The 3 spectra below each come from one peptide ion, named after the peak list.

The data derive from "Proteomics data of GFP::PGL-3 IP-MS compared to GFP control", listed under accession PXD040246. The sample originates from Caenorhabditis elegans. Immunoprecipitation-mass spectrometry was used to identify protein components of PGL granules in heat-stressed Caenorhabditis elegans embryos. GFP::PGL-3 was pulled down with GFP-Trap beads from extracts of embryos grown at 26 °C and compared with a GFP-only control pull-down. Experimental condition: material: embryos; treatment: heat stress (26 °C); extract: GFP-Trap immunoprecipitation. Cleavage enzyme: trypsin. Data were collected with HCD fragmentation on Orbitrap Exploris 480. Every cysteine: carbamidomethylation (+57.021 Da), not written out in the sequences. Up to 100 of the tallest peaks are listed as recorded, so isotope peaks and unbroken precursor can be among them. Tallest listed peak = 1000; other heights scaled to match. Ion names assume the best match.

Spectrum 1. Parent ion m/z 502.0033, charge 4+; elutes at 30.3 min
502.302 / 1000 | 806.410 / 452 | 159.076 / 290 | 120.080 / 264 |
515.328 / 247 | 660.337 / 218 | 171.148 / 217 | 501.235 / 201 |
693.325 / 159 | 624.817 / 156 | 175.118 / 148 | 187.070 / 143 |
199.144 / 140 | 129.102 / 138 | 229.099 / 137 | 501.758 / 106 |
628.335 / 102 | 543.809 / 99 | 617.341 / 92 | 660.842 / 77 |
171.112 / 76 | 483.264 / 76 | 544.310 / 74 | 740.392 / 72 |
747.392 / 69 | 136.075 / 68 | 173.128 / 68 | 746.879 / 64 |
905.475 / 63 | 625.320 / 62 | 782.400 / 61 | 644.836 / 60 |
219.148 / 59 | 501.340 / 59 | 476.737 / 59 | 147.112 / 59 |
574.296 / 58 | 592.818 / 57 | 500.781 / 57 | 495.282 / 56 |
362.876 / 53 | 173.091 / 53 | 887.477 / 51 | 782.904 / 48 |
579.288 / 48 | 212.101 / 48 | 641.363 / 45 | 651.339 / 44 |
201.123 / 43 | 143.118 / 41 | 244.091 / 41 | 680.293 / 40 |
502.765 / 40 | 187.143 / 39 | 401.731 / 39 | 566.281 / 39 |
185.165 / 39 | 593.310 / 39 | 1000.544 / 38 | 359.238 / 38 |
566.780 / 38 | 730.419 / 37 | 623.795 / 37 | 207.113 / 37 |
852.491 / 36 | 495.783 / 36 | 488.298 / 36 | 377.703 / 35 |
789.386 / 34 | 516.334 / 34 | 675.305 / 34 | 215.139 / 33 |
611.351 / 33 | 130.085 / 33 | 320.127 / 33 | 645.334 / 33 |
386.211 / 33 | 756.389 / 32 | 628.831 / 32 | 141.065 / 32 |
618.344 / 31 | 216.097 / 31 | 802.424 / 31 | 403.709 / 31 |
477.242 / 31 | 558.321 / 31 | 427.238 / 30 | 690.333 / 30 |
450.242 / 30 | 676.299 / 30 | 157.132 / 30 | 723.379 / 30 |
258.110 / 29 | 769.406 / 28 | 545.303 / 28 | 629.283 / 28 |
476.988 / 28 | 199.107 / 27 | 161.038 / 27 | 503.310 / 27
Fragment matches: 120.080 F immonium | 171.112 a2 | 175.118 y1 | 199.107 b2 | 359.238 y3 | 362.876 y10³⁺ | 476.737 y18⁴⁺ | 476.988 y18⁴⁺ isotope | 477.242 y18⁴⁺ 2nd isotope | 495.282 y9²⁺ | 495.783 y9²⁺ isotope | 515.328 y5 | 516.334 y5 isotope | 543.809 y10²⁺ | 544.310 y10²⁺ isotope | 644.836 y12²⁺ | 645.334 y12²⁺ isotope | 680.293 b13-H2O²⁺ | 746.879 y14²⁺ | 782.400 y15²⁺ | 782.904 y15²⁺ isotope | 852.491 y8
Rank 1: TPNEAGFDSPHSHIGVALR
Est. probability: 99%
Runners-up: none
Modified residues: none
Matched intensity: 21%
Bond coverage: 11 of 18
Protein match: Cystathionine beta-synthase cbs-1 (cbs-1, G5EFH8)
Taxon: Caenorhabditis elegans
Precursor neutral mass: 2003.984 Da
Order not shown by the fragments: N3-E4, G6-F7, D8-S9, S12-I14, G15-V16, A17-L18

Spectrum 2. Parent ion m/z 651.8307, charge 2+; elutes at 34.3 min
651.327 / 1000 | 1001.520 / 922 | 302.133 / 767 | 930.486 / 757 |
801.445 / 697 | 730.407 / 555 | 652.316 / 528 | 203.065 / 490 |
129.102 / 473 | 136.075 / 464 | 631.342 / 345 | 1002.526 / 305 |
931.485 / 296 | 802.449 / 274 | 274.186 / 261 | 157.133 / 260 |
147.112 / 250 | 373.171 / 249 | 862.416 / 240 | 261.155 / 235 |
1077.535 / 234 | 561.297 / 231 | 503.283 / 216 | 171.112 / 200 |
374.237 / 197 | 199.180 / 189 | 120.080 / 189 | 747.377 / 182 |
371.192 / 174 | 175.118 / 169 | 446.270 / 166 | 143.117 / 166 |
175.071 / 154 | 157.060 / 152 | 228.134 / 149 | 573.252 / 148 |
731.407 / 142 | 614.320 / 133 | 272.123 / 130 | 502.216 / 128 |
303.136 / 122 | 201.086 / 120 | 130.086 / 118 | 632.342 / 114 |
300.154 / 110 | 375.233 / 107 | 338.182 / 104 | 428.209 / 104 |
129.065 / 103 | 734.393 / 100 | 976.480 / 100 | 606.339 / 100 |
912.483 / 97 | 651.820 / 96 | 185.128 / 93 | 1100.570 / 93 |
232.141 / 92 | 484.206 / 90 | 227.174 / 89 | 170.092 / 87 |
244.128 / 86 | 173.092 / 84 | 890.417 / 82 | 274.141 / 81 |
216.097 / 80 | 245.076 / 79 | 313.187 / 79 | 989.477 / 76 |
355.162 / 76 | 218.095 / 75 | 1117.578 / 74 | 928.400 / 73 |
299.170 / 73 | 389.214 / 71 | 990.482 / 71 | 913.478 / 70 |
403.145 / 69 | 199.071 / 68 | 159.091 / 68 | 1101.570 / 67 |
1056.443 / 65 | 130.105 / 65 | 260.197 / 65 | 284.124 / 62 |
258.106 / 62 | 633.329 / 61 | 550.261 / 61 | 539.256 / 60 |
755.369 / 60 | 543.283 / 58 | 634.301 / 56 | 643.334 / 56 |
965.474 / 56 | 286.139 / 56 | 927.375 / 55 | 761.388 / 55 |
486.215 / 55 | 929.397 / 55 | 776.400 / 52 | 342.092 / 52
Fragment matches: 129.102 y1-H2O | 130.086 y1-NH3 | 130.105 y1-H2O isotope | 143.117 VA-CO internal | 147.112 y1 | 171.112 VA internal | 173.092 AE-CO internal | 175.071 a2 | 201.086 AE internal | 203.065 b2 | 228.134 VQ internal | 244.128 y2-NH3 | 258.106 QE internal | 261.155 y2 | 272.123 AEA internal | 274.141 a3 | 284.124 b3-H2O | 286.139 DVA internal | 299.170 AVQ internal | 300.154 VAE internal | 302.133 b3 | 303.136 b3 isotope | 355.162 b4-H2O | 371.192 QEL internal | 373.171 b4 | 374.237 y3 | 428.209 EAVQ internal | 484.206 b5-H2O | 502.216 b5 | 503.283 y4 | 573.252 b6 | 631.342 y5 | 632.342 y5 isotope | 730.407 y6 | 731.407 y6 isotope | 801.445 y7 | 802.449 y7 isotope | 912.483 y8-H2O | 913.478 y8-H2O isotope | 930.486 y8 | 931.485 y8 isotope | 1001.520 y9 | 1002.526 y9 isotope
Rank 1: SDVAEAVQELNK
Est. probability: 99%
Runners-up: none
Modified residues: none
Matched intensity: 57%
Bond coverage: 10 of 11
Protein match: Apoptosis-linked gene 2-interacting protein X 1 (alx-1, P34552)
Taxon: Caenorhabditis elegans
Precursor neutral mass: 1301.647 Da
Order not shown by the fragments: S1-D2

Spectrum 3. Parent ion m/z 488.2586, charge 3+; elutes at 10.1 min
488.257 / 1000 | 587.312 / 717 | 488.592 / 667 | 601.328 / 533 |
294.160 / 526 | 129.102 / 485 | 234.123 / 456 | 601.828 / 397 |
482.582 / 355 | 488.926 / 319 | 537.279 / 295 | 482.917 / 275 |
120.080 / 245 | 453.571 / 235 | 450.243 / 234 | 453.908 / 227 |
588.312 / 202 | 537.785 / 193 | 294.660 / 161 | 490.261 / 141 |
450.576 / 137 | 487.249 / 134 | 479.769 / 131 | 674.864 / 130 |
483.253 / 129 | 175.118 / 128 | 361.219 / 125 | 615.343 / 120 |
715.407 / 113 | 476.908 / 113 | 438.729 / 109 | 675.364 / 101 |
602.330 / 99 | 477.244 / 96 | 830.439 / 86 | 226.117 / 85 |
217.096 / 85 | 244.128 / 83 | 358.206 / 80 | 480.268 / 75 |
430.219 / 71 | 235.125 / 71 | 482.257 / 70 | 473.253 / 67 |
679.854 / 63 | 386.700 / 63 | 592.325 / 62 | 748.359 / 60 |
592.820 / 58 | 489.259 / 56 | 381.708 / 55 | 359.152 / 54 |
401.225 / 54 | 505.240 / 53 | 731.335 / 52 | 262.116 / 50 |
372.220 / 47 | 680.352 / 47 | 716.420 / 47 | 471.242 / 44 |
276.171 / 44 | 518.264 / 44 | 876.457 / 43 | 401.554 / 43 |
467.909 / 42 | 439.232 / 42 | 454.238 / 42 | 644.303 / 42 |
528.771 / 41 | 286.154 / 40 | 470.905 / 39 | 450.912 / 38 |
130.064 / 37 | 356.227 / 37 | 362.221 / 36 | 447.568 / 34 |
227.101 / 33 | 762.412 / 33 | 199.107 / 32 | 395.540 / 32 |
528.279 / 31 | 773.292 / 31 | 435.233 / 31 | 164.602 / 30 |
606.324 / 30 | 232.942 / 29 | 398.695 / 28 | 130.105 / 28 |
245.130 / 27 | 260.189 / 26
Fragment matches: 120.080 F immonium | 175.118 y1 | 199.107 PE-CO internal | 227.101 PE internal | 234.123 a2 | 235.125 a2 isotope | 244.128 KD internal | 245.130 KD internal isotope | 262.116 b2 | 276.171 FK internal | 294.160 y5²⁺ | 294.660 y5²⁺ isotope | 358.206 y6²⁺ | 359.152 DKD internal | 361.219 y3 | 362.221 y3 isotope | 372.220 KDK internal | 430.219 b7-NH3²⁺ | 438.729 b7²⁺ | 439.232 b7²⁺ isotope | 450.243 y11³⁺ | 450.576 y11³⁺ isotope | 450.912 y11³⁺ 2nd isotope | 477.244 a4 | 479.769 y8²⁺ | 480.268 y8²⁺ isotope | 482.257 precursor-H2O³⁺ | 482.582 precursor-NH3³⁺ | 482.917 precursor-NH3³⁺ isotope | 483.253 precursor-NH3³⁺ 2nd isotope | 487.249 KDKD internal | 488.257 precursor³⁺ | 488.592 precursor³⁺ isotope | 488.926 precursor³⁺ 2nd isotope | 489.259 precursor³⁺ 3rd isotope | 490.261 y4 | 505.240 b4 | 528.279 y9-H2O²⁺ | 528.771 y9-NH3²⁺ | 537.279 y9²⁺ | 537.785 y9²⁺ isotope | 587.312 y5 | 588.312 y5 isotope | 592.325 y10-H2O²⁺ | 601.328 y10²⁺ | 601.828 y10²⁺ isotope | 602.330 y10²⁺ 2nd isotope | 674.864 y11²⁺ | 675.364 y11²⁺ isotope | 715.407 y6 | 731.335 b6-NH3 | 748.359 b6 | 830.439 y7 | 876.457 b7
Rank 1: NFKDKDKPESVR
Est. probability: 99%
Runners-up: none
Modified residues: none
Matched intensity: 79%
Bond coverage: 10 of 11
Protein match: T-complex protein 1 subunit delta (cct-4, P47208)
Taxon: Caenorhabditis elegans
Precursor neutral mass: 1461.754 Da
Order not shown by the fragments: S10-V11